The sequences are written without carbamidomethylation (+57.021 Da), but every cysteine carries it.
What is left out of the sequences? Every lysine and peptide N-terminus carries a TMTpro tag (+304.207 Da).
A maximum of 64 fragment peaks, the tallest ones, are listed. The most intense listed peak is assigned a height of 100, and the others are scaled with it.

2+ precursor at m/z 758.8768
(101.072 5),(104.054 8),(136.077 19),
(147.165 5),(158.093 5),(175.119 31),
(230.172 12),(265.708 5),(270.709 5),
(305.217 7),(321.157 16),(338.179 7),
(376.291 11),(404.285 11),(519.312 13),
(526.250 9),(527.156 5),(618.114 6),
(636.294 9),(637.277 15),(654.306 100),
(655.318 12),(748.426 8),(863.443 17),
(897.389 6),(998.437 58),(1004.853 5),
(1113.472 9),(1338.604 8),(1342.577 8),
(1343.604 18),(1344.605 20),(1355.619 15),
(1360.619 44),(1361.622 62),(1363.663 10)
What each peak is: {"y1": 175.119, "y2": 338.179, "y4": 526.250, "y5": 654.306, "y7": 897.389, "y8": 998.437, "y9": 1113.472, "b1": 404.285, "b2": 519.312, "b4": 748.426, "b5": 863.443, "y1-17": 158.093, "y2-17": 321.157, "y5-17": 637.277, "a1": 376.291, "imm(Q)": 101.072, "imm(M)": 104.054, "imm(Y)": 136.077, "intact tag": 305.217}
Possible sequences:
1. VDTQDQGMYR: very high
Mods: only the fixed ones | Chemical formula: C57[13C]7H102N16[15N]2O22S | Precursor error: +5.1 ppm | Matched intensity: 59% | Bond coverage: 8 of 9 | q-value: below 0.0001 | Taxon: Mus musculus | Neutral mass: 1515.739 Da | Order taken from the database: G7-M8

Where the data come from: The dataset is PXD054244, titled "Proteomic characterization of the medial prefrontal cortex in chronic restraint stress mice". This one is from Mus musculus. The sample: material: medial prefrontal cortex. Proteins were cut into peptides with trypsin. MS instrument: Orbitrap Fusion Lumos.